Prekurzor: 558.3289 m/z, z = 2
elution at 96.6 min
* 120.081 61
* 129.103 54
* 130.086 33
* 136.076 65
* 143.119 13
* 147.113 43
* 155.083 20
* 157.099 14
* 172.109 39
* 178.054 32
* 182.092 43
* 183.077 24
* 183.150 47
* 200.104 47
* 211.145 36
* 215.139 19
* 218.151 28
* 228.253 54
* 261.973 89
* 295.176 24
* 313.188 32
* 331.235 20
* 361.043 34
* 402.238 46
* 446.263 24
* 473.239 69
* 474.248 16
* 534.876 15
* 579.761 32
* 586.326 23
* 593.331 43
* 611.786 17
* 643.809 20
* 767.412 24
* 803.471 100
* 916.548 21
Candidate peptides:
  QALPIFDIAK	firm
Mods: none; Molecular formula: C53H86N12O14; Bonds covered: 7 of 9; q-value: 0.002; Neutral mass: 1114.643 Da
Fragment matches: imm(F) at 120.081; y1-H2O at 129.103; y1-NH3 at 130.086; y1 at 147.113; a2 at 172.109; b2-H2O at 182.092; b2-NH3 at 183.077; int LP-CO at 183.150; b2 at 200.104; int LP at 211.145; y2 at 218.151; b3-H2O at 295.176; b3 at 313.188; y3 at 331.235; y7²⁺ at 402.238; y4 at 446.263; int PIFD at 473.239; int PIFDI at 586.326; y5 at 593.331; b7-H2O at 767.412; y7 at 803.471; y8 at 916.548

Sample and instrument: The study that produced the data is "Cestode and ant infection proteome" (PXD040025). The sample is from Temnothorax nylanderi. Haemolymph in ammonium bicarbonate, reduced (DTT), alkylated (iodoacetamide), LysC/trypsin digested, C18 StageTip; nanoLC 50 cm C18, 90 min gradient, Orbitrap Exploris 480 Top20 DDA with HCD. The protease used was trypsin. Method used for fragmentation: HCD.